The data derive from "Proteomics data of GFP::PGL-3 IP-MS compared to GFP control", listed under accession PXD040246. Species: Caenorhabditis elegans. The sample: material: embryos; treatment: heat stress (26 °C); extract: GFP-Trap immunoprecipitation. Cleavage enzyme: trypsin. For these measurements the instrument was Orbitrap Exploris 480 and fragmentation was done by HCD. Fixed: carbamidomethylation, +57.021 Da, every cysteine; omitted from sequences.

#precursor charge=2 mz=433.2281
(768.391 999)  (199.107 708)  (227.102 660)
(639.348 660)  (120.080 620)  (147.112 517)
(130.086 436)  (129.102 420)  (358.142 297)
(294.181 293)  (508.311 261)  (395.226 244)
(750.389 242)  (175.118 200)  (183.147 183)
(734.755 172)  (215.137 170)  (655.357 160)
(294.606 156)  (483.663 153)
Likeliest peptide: PEMLTFK, probability 0.99
Calculated monoisotopic mass: 864.4415 Da
Mass error: +0.1 ppm
Matched intensity: 86%
Backbone bonds with an ion: 6 of 6
Protein match: TBC1 domain family member 23 (tbc-1, Q93534)
Neutral mass: 864.442 Da
Annotation: immonium F = 120.080, y1-H2O = 129.102, y1-NH3 = 130.086, y1 = 147.112, a2 = 199.107, LT internal = 215.137, b2 = 227.102, y2 = 294.181, b3 = 358.142, y3 = 395.226, y4 = 508.311, y5 = 639.348, y6-H2O = 750.389, y6 = 768.391